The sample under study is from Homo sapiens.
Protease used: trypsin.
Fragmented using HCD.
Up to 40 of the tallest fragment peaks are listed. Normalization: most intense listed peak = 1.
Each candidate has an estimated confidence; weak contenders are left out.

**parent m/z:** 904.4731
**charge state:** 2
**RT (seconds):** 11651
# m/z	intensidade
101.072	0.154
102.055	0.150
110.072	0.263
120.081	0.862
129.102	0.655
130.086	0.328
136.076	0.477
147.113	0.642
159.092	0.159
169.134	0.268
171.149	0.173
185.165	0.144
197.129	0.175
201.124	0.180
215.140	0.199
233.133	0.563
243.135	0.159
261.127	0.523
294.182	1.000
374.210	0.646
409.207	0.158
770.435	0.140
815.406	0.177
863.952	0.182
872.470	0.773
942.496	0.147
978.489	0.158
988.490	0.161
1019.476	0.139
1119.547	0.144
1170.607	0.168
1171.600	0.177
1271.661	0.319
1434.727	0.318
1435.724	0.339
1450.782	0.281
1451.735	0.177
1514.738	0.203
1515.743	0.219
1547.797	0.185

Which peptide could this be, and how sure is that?
  M(+15.99)LLYTEVTRYLDFK, confident

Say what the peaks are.
294.182 = y_2 | 120.081 = immonium F | 872.470 = precursor-CH4SO^2 | 129.102 = y_1-H2O | 374.210 = b_3 | 147.113 = y_1 | 233.133 = a_2 | 261.127 = b_2 | 136.076 = immonium Y | 1435.724 = y_11 isotope | 130.086 = y_1-NH3 | 1271.661 = y_10 | 1434.727 = y_11 | 1515.743 = b_12 isotope | 1514.738 = b_12 | 1547.797 = y_12 | 201.124 = internal VT | 1171.600 = y_9 isotope | 197.129 = b_2-CH4SO | 1170.607 = y_9 | 409.207 = y_3 | 102.055 = immonium E | 942.496 = y_7